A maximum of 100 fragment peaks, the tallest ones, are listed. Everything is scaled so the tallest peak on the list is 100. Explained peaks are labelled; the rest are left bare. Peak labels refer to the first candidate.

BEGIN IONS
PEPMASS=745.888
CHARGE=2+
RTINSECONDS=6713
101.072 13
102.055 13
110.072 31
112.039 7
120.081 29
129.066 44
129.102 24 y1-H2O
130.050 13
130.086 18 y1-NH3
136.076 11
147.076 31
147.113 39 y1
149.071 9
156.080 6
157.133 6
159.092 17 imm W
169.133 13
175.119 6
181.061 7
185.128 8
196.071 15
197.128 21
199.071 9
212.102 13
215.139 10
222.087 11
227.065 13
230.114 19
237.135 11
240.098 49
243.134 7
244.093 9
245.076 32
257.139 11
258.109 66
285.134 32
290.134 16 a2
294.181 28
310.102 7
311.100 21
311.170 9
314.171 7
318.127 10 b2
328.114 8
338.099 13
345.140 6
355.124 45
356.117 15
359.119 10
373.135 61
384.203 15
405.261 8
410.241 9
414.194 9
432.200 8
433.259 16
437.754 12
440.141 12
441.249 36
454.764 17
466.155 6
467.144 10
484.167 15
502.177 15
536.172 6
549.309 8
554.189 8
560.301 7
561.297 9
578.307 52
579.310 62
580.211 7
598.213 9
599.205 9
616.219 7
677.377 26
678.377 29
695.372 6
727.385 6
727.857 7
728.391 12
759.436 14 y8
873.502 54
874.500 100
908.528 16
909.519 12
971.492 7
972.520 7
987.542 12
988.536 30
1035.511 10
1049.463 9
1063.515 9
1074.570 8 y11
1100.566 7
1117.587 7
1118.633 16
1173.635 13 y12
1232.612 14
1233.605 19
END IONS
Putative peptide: WMVDTVGTLNGLGK
Estimated probability: 60%

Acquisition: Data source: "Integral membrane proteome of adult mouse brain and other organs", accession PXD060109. Sampled organism(s): Mus musculus. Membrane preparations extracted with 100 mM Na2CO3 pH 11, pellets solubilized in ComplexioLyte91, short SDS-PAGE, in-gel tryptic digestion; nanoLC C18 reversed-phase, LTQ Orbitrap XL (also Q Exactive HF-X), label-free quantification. Recorded for this sample: genotype: wild type; material: forebrain; extract: integral membrane fraction (carbonate-extracted); time: adult. Enzyme used for proteolysis: trypsin.